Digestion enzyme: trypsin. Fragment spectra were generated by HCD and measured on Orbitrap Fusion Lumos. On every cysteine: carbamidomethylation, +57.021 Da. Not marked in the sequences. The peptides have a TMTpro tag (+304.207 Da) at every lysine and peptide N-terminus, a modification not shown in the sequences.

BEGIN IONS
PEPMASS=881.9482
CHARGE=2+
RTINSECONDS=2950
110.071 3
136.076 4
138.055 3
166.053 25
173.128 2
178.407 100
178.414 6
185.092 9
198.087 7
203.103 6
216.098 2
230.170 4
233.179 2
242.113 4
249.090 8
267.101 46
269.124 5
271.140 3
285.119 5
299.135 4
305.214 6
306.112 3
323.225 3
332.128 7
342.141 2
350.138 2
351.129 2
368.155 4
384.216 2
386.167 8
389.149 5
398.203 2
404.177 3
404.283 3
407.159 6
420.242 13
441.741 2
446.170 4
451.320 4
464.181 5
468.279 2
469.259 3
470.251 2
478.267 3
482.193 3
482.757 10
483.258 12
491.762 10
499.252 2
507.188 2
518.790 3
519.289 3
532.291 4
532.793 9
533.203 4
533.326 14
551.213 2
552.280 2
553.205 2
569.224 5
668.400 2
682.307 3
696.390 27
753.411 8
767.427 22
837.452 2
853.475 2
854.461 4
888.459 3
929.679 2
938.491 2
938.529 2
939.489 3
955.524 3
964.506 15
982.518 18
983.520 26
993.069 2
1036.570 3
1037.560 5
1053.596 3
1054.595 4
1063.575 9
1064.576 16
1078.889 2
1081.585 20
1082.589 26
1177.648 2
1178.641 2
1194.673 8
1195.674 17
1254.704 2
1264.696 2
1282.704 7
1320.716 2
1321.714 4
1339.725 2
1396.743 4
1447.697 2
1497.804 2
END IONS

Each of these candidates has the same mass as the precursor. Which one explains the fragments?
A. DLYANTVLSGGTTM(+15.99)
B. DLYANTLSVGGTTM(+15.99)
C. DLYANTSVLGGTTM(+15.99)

A

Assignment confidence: 99%
Ion assignments: 136.08 [imm Y], 166.05 [y1], 198.09 [internal-NT-H2O], 203.10 [y2-CH4SO], 216.10 [internal-NT], 249.09 [y2-H2O], 267.10 [y2], 305.21 [intact tag], 350.14 [y3-H2O], 407.16 [y4-H2O], 420.24 [b1], 464.18 [y5-H2O], 482.19 [y5], 533.33 [b2], 551.21 [y6-H2O], 569.22 [y6], 668.40 [a3], 682.31 [y7], 696.39 [b3], 767.43 [b4], 964.51 [b6-H2O], 982.52 [b6], 1053.60 [a7], 1063.58 [b7-H2O], 1081.59 [b7], 1082.59 [b7 isotope], 1177.65 [b8-NH3], 1194.67 [b8], 1320.72 [b10-H2O], 1321.71 [b10-H2O isotope]